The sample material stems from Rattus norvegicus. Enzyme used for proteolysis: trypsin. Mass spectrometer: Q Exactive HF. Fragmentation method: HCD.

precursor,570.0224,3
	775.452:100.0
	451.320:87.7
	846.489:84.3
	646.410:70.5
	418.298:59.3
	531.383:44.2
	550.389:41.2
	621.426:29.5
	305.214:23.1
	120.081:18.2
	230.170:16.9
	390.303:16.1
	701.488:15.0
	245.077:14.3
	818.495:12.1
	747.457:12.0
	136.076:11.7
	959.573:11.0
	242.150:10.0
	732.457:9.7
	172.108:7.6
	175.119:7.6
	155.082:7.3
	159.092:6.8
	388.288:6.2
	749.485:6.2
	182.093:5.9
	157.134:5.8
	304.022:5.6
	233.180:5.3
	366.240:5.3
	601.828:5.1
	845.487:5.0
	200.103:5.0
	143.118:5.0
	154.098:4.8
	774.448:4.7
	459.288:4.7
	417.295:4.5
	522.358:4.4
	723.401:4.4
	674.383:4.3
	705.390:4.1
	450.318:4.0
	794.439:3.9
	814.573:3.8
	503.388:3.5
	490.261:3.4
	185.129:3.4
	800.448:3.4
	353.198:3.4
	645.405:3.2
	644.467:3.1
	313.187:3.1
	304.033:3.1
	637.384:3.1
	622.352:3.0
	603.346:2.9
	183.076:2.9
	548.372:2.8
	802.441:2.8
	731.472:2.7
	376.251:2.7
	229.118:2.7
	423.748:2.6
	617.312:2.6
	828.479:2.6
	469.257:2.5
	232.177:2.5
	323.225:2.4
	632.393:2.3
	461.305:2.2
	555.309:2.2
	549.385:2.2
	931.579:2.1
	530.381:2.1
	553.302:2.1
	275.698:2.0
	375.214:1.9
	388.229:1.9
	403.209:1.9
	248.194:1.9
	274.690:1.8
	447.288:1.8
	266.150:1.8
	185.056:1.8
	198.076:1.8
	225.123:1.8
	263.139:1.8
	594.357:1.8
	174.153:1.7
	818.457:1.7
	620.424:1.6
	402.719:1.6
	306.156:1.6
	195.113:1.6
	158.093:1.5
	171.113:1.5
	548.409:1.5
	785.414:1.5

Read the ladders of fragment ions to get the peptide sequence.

The precursor, m/z 570.0224 with charge state 3+, has neutral mass 1707.045 Da.

From the C-terminus, the y series, with water plus one proton (19.018) as its origin:
y1 451.320: +432.302 = K(+304.21)
y2 550.389: +99.069 = V
y3 621.426: +71.037 = A
y4 749.485: +128.059 = Q
From the last y ion up to MH+: 958.57 = an unassigned stretch

The b series is read from the N-terminus and starts from a proton (1.007):
b1 418.298: +417.291 = L/I with the terminal +304.21
b2 531.383: +113.085 = L/I
b3 646.410: +115.027 = D
b4 775.452: +129.042 = E
b5 846.489: +71.037 = A
b6 959.573: +113.084 = L/I

The peptide matched here is [TMTpro]-LLDEAIQAVK[TMTpro]; its mass is calculated as 1707.043 Da. The ladders do not distinguish L from I.

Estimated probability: 99%
Identified fragments: y1 +K[TMTpro] (451.320), y2 +V (550.389), y2²⁺ (275.698), y3 +A (621.426), y4 +Q (749.485), b1 +[TMTpro]-L (418.298), b2 +L (531.383), b3 +D (646.410), b4 +E (775.452), b5 +A (846.489), b6 +I (959.573), y4-H2O (731.472), y4-NH3 (732.457), b5-H2O (828.479), a1 (390.303), a2 (503.388), a4 (747.457), a5 (818.495), a6 (931.579), int(AV-CO) (143.118), int(AI-CO) (157.134), int(AV) (171.113), int(QA-CO) (172.108), int(AI) (185.129), int(QA) (200.103), int(LD) (229.118), int(IQ) (242.150), int(DE) (245.077), int(AIQ) (313.187), tag ion (305.214)